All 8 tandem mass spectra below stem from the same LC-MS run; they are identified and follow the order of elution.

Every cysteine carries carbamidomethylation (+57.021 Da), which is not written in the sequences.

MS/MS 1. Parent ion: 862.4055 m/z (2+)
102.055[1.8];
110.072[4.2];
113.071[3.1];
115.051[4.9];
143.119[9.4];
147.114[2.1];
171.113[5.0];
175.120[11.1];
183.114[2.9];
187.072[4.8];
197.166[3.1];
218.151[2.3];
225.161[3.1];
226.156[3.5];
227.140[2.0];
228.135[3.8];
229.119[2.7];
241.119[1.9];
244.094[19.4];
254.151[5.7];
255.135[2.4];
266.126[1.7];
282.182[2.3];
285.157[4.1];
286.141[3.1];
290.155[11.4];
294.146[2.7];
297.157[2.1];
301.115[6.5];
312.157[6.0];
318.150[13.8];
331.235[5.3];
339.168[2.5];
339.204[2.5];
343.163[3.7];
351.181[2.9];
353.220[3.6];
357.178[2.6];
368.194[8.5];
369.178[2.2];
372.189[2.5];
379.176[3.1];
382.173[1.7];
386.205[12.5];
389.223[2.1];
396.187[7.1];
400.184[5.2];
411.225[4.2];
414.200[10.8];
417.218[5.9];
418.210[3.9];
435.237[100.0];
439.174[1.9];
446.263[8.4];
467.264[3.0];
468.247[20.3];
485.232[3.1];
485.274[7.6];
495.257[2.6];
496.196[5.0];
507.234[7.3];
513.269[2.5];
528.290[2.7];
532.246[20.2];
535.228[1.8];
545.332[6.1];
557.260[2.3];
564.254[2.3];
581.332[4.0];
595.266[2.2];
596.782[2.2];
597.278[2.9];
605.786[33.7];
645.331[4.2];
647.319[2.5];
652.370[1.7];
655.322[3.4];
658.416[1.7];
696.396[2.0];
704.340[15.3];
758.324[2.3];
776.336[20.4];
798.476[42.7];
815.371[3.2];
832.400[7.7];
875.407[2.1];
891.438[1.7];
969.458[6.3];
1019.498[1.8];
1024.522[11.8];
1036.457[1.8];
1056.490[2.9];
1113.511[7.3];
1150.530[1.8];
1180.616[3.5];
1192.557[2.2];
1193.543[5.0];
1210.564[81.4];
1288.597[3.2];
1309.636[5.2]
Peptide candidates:
#1 GLGGEVPGSHQGPDPYR with an M+1 precursor: 0.90
Matched intensity: 60%
Annotation: y1 175.12, y3 435.24, y5 647.32, y6 704.34, y7 832.40, y8 969.46, y8(2+) 485.23, y9 1056.49, y10 1113.51, y10(2+) 557.26, y11 1210.56, y11(2+) 605.79, y12 1309.64, y12(2+) 655.32, b2 171.11, b3 228.14, b4 285.16, b5 414.20, b6 513.27, b10 891.44, b11 1019.50, b14 1288.60, y3-NH3 418.21, y7-NH3 815.37, y11-H2O 1192.56, y11-NH3 1193.54, y11-H2O(2+) 596.78, y11-NH3(2+) 597.28, b5-H2O 396.19, b6-H2O 495.26, a2 143.12, a5 386.21, a6 485.27, int. GG 115.05, int. GE 187.07, int. EV 229.12, int. GGE 244.09, int. VPG 254.15, int. HQ 266.13, int. GEV 286.14, int. GGEV 343.16, int. LGGE 357.18, int. PGSH 379.18, int. PGSHQ 507.23, int. PGSHQG 564.25, imm E 102.06, imm H 110.07

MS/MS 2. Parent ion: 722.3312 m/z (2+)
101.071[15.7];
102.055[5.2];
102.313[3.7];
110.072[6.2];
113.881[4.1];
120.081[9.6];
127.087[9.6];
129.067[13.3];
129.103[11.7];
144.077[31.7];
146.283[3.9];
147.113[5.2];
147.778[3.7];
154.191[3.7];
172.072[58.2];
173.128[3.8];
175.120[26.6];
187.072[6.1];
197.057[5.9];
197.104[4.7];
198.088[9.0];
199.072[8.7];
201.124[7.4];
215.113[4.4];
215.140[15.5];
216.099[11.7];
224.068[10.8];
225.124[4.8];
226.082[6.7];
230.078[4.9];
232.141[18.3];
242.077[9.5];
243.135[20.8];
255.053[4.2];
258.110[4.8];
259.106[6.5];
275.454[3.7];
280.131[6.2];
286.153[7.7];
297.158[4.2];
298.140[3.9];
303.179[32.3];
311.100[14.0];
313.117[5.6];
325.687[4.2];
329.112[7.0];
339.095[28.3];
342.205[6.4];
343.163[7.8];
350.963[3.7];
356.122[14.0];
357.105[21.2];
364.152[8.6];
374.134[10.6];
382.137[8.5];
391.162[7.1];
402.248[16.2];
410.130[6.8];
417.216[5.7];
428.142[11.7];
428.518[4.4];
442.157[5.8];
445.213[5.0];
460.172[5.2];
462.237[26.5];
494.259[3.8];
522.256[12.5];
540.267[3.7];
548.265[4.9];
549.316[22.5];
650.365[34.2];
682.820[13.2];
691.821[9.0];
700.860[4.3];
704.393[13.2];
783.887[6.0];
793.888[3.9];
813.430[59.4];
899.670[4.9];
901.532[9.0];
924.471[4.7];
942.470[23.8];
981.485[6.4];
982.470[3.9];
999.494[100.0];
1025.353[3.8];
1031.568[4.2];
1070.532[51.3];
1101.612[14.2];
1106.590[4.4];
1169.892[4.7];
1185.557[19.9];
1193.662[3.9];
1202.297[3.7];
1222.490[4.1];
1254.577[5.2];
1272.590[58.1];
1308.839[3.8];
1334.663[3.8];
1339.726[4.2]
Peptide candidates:
#1 [+43.0058]-QSDAGEYTFVAGR: 0.99
Matched intensity: 59%
Annotation: y1 175.12, y2 232.14, y3 303.18, y4 402.25, y5 549.32, y6 650.37, y6(2+) 325.69, y7 813.43, y8 942.47, y9 999.49, y10 1070.53, y11 1185.56, y12 1272.59, b1 172.07, b2 259.11, b3 374.13, y2-NH3 215.11, y3-NH3 286.15, y9-H2O 981.49, y9-NH3 982.47, y12-H2O 1254.58, b2-NH3 242.08, b3-H2O 356.12, b3-NH3 357.11, b4-NH3 428.14, a1 144.08, int. AG 129.07, int. DA 187.07, int. AGE 258.11, imm Q 101.07, imm E 102.06, imm F 120.08

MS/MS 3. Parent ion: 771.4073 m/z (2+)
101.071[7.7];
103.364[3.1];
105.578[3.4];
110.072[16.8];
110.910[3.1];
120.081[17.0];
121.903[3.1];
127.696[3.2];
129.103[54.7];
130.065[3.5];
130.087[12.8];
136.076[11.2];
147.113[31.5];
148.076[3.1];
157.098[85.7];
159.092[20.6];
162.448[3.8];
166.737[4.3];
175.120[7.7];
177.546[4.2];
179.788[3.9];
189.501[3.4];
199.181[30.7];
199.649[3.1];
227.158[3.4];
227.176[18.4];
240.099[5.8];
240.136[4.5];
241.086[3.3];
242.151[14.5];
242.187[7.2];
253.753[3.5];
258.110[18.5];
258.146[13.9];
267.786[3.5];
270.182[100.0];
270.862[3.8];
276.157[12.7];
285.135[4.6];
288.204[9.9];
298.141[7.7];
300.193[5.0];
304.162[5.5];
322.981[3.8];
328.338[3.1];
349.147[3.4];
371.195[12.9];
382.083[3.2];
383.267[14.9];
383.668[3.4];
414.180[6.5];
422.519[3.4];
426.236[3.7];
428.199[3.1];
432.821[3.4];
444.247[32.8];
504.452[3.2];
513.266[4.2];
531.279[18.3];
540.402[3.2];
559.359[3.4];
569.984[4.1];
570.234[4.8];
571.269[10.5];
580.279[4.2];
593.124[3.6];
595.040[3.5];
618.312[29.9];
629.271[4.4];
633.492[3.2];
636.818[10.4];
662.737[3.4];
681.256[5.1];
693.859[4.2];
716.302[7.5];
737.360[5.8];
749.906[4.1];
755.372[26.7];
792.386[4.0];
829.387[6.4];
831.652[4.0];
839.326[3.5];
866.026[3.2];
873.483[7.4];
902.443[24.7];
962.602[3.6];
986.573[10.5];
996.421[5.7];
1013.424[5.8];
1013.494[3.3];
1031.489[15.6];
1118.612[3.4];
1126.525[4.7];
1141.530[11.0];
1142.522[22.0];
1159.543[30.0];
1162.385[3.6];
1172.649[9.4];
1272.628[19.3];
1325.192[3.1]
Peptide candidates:
#1 [+43.0058]-LLIQEFHSSPAEK: 0.99
Matched intensity: 72%
Annotation: y1 147.11, y2 276.16, y4 444.25, y5 531.28, y6 618.31, y7 755.37, y8 902.44, y9 1031.49, y10 1159.54, y10(2+) 580.28, y11 1272.63, y11(2+) 636.82, b1 157.10, b2 270.18, b3 383.27, y1-NH3 130.09, y2-H2O 258.15, y4-H2O 426.24, y5-H2O 513.27, y7-H2O 737.36, y10-H2O 1141.53, y10-NH3 1142.52, y10-H2O(2+) 571.27, a1 129.10, a2 242.19, int. LI-CO 199.18, int. LI 227.18, int. QE-H2O 240.10, int. IQ 242.15, int. QE 258.11, int. FH 285.14, int. PAE 298.14, int. IQE 371.20, int. EFH 414.18, imm Q 101.07, imm H 110.07, imm F 120.08

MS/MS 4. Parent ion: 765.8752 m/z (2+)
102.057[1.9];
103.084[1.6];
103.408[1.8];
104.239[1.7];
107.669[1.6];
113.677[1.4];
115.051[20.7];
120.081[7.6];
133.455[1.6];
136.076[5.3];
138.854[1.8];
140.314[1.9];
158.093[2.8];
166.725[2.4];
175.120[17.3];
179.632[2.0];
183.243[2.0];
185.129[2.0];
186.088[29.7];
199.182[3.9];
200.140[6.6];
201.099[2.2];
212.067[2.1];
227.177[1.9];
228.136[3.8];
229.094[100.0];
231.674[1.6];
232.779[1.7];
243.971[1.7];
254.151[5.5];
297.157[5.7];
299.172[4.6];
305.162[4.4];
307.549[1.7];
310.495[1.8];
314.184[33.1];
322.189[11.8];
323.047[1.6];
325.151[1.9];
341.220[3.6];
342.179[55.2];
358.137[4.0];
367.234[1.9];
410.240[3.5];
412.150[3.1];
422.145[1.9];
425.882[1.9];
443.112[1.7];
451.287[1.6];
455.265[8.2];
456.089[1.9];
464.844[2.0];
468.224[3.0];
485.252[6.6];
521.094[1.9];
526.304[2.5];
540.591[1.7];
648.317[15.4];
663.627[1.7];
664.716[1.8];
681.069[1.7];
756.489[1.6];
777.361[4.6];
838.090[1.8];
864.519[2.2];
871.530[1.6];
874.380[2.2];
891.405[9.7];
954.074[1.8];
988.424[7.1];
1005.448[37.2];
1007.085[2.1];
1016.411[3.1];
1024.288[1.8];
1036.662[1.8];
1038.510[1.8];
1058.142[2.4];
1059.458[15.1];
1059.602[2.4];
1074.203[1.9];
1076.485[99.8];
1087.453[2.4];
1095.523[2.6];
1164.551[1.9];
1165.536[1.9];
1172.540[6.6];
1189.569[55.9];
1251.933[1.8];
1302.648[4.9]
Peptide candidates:
#1 [+43.0058]-ANLLANNEYYFR: 0.99
Matched intensity: 85%
Annotation: y1 175.12, y2 322.19, y3 485.25, y4 648.32, y5 777.36, y6 891.41, y7 1005.45, y8 1076.49, y9 1189.57, y10 1302.65, b1 115.05, b2 229.09, b3 342.18, b4 455.27, b5 526.30, y1-NH3 158.09, y2-NH3 305.16, y3-NH3 468.22, y6-NH3 874.38, y7-NH3 988.42, y8-NH3 1059.46, y9-NH3 1172.54, b2-NH3 212.07, b3-NH3 325.15, a2 201.10, a3 314.18, int. LA 185.13, int. AN 186.09, int. LL-CO 199.18, int. NL-CO 200.14, int. LL 227.18, int. NL 228.14, int. LAN 299.17, int. NLL 341.22, int. NNE 358.14, imm E 102.06, imm F 120.08, imm Y 136.08

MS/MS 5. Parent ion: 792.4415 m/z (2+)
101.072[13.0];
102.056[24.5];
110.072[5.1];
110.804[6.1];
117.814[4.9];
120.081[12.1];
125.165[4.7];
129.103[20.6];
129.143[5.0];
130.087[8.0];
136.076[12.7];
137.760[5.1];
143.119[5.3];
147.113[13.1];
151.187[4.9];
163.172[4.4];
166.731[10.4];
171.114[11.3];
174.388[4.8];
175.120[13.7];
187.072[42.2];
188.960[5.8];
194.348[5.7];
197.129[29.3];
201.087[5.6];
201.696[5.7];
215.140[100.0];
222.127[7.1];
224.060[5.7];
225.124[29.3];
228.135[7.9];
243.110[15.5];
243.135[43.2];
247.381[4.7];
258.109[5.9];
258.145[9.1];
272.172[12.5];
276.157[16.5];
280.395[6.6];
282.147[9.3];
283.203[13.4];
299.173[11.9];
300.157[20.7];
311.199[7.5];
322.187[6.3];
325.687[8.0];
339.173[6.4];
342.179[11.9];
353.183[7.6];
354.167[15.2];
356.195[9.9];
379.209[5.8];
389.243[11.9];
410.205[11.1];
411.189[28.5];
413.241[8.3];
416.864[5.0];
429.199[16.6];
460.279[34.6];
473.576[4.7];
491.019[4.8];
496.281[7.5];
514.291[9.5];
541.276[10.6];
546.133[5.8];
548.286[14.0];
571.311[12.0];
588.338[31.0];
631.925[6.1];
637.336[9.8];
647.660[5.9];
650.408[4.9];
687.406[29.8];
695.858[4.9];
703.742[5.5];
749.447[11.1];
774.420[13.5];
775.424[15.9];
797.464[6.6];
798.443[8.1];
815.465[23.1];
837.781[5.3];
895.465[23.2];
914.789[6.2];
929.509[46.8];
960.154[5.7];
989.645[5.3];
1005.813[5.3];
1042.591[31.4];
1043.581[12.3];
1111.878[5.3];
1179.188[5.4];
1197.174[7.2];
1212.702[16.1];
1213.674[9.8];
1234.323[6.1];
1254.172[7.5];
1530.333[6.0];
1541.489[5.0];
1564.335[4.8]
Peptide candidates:
#1 ELQ[+0.9840]GLLNQVQALEK: 0.95
Matched intensity: 58%
Annotation: y1 147.11, y2 276.16, y3 389.24, y4 460.28, y5 588.34, y6 687.41, y7 815.47, y8 929.51, y9 1042.59, y11 1212.70, b2 243.14, b4 429.20, y1-H2O 129.10, y1-NH3 130.09, y2-H2O 258.15, y5-NH3 571.31, y7-NH3 798.44, b2-H2O 225.12, b3-H2O 354.17, b4-H2O 411.19, a1 102.06, a2 215.14, int. GL-CO 143.12, int. GL 171.11, int. Q[+0.9840]G 187.07, int. LN 228.14, int. NQ 243.11, int. VQA 299.17, int. LQ[+0.9840]G 300.16, int. NQV 342.18, int. LNQ 356.20, int. LQ[+0.9840]GL 413.24, imm Q 101.07

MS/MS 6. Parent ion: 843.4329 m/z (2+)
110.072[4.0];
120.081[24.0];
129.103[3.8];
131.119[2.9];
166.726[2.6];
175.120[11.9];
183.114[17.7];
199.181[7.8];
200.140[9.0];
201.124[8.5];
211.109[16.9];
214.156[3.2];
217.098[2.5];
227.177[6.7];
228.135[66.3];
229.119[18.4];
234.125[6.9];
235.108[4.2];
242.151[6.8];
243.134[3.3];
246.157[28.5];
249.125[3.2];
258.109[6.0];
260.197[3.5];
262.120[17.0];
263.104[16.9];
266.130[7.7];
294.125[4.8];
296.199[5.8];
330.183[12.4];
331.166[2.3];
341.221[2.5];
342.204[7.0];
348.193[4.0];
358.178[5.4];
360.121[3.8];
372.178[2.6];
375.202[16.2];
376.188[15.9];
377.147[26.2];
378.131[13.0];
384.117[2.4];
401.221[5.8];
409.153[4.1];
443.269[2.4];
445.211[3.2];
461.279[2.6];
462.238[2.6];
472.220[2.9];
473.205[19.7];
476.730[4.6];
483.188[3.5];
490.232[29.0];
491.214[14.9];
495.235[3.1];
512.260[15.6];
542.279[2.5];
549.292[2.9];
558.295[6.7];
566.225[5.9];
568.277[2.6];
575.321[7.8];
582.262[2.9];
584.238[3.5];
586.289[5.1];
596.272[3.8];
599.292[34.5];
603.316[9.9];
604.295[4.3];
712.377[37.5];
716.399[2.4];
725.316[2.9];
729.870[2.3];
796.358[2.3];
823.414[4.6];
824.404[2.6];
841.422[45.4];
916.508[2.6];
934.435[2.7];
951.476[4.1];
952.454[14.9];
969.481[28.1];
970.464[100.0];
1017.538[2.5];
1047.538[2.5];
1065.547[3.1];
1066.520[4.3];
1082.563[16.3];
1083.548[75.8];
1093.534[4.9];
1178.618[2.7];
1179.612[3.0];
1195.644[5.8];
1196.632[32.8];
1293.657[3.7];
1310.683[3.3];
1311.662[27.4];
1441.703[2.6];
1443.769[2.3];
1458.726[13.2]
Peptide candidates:
#1 LNFDLIQ[+0.9840]ELSHEAR: 0.99
Matched intensity: 78%
Annotation: y1 175.12, y2 246.16, y4 512.26, y5 599.29, y6 712.38, y7 841.42, y8 970.46, y9 1083.55, y9(2+) 542.28, y10 1196.63, y12 1458.73, y12(2+) 729.87, b2 228.14, b3 375.20, b4 490.23, b5 603.32, b6 716.40, b11 1311.66, y4-NH3 495.24, y5-NH3 582.26, y7-H2O 823.41, y8-H2O 952.45, y8-H2O(2+) 476.73, y9-NH3 1066.52, y10-H2O 1178.62, y10-NH3 1179.61, y12-NH3 1441.70, b2-NH3 211.11, b3-NH3 358.18, b4-H2O 472.22, b4-NH3 473.21, b5-NH3 586.29, b11-H2O 1293.66, a2 200.14, a4 462.24, a5 575.32, int. LS-H2O 183.11, int. LI-CO 199.18, int. LS 201.12, int. LI 227.18, int. DL 229.12, int. NF-CO 234.13, int. FD-CO 235.11, int. IQ[+0.9840] 243.13, int. NF 262.12, int. FD 263.10, int. DLI 342.20, int. IQ[+0.9840]E 372.18, int. FDL 376.19, int. NFD 377.15, imm H 110.07, imm F 120.08

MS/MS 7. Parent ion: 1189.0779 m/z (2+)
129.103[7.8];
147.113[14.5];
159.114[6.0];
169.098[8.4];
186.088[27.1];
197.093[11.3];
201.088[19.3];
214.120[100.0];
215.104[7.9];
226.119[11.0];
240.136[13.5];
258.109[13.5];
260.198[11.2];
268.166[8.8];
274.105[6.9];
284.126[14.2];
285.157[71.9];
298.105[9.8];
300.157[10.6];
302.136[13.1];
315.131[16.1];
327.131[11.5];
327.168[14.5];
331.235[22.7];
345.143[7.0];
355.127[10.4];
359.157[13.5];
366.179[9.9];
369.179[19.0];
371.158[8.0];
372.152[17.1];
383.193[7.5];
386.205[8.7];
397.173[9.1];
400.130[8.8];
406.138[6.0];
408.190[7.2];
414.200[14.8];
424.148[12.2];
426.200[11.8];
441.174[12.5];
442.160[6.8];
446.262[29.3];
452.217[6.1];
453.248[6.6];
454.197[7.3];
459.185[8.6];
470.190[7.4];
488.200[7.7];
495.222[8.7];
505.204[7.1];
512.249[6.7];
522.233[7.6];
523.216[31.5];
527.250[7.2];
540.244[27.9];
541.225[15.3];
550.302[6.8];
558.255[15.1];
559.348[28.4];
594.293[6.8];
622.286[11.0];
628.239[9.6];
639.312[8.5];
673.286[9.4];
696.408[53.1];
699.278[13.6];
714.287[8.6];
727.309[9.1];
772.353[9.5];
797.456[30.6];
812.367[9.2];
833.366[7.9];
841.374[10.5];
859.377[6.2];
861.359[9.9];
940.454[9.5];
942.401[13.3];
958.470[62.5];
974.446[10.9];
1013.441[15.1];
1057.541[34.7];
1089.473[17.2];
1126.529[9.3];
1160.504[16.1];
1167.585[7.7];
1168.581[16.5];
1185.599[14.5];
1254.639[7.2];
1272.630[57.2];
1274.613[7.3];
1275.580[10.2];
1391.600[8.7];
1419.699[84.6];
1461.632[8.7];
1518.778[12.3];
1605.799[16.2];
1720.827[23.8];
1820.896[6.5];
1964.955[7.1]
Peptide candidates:
#1 VNAEGSVDSVFSQ[+0.9840]VCTHLDALK: 0.99
Matched intensity: 59%
Annotation: y1 147.11, y2 260.20, y3 331.24, y4 446.26, y5 559.35, y6 696.41, y7 797.46, y10 1185.60, y11 1272.63, y12 1419.70, y13 1518.78, y14 1605.80, y15 1720.83, b2 214.12, b3 285.16, b4 414.20, b6 558.26, b8 772.35, b9 859.38, y1-H2O 129.10, y10-H2O 1167.59, y10-NH3 1168.58, b2-NH3 197.09, b4-NH3 397.17, b5-NH3 454.20, b6-H2O 540.24, b6-NH3 541.23, b7-H2O 639.31, b9-H2O 841.37, a4 386.21, int. NA 186.09, int. AE 201.09, int. VD 215.10, int. AEG 258.11, int. EGS 274.11, int. SVD-H2O 284.13, int. LDA 300.16, int. SVD 302.14, int. NAE 315.13, int. AEGS 345.14, int. GSVD 359.16, int. HLD 366.18, int. NAEG 372.15

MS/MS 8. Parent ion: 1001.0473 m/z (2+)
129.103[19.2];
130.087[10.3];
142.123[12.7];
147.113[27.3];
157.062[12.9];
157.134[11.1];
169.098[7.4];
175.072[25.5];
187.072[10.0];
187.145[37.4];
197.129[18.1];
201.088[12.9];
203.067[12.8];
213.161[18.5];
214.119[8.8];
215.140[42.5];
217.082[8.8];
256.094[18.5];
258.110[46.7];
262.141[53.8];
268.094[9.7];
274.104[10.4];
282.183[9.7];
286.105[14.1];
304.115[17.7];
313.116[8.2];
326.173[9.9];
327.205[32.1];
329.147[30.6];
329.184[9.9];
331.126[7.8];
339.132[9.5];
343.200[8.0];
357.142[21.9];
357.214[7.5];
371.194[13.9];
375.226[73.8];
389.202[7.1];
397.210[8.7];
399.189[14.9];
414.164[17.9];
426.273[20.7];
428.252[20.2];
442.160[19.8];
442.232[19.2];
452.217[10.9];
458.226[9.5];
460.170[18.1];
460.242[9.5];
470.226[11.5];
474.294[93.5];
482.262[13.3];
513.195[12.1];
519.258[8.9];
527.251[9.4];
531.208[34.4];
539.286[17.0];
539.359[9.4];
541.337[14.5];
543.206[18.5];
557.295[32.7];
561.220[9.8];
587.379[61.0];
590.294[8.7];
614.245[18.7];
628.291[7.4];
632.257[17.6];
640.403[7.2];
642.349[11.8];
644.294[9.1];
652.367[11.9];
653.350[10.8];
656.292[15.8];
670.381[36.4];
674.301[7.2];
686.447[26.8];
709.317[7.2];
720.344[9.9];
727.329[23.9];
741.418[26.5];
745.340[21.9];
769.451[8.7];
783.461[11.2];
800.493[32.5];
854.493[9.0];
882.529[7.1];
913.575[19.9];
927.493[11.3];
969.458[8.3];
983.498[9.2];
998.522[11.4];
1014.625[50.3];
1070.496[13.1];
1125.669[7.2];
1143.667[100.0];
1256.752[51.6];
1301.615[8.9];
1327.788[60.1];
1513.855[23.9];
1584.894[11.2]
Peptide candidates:
#1 LTN[+0.9840]SAGEAIETLNVIVLDK: 0.99
Matched intensity: 66%
Annotation: y1 147.11, y2 262.14, y3 375.23, y4 474.29, y5 587.38, y6 686.45, y7 800.49, y8 913.58, y9 1014.63, y10 1143.67, y11 1256.75, y12 1327.79, y14 1513.86, y15 1584.89, b2 215.14, b7 674.30, b8 745.34, y1-H2O 129.10, y1-NH3 130.09, y3-H2O 357.21, y7-NH3 783.46, b2-H2O 197.13, b4-H2O 399.19, b5-H2O 470.23, b6-H2O 527.25, b7-H2O 656.29, b8-H2O 727.33, b10-H2O 969.46, b11-H2O 1070.50, a2 187.15, int. N[+0.9840]S-CO 175.07, int. GE 187.07, int. EA 201.09, int. N[+0.9840]S 203.07, int. VI 213.16, int. NV 214.12, int. TN[+0.9840] 217.08, int. N[+0.9840]SA-H2O 256.09, int. AGE 258.11, int. N[+0.9840]SA 274.10, int. TN[+0.9840]S-H2O 286.11, int. TN[+0.9840]S 304.12, int. LNV 327.21, int. AGEA 329.15, int. TLN 329.18, int. N[+0.9840]SAG 331.13, int. GEAI 371.19, int. NVIV 426.27, int. TLNV 428.25, int. ETLN 458.23

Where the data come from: Sample origin: Homo sapiens. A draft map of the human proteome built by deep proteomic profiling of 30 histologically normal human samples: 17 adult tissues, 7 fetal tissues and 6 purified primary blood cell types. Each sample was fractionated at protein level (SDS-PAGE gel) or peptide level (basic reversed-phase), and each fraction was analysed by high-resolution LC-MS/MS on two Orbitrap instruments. Recorded for this sample: clinical group: histologically normal; time: adult; material: heart; extract: basic reversed-phase peptide fractionation; method: basic reversed-phase fractionation, LTQ Orbitrap Velos; fraction: 24. Enzyme used for proteolysis: trypsin. Precursors were fragmented using HCD.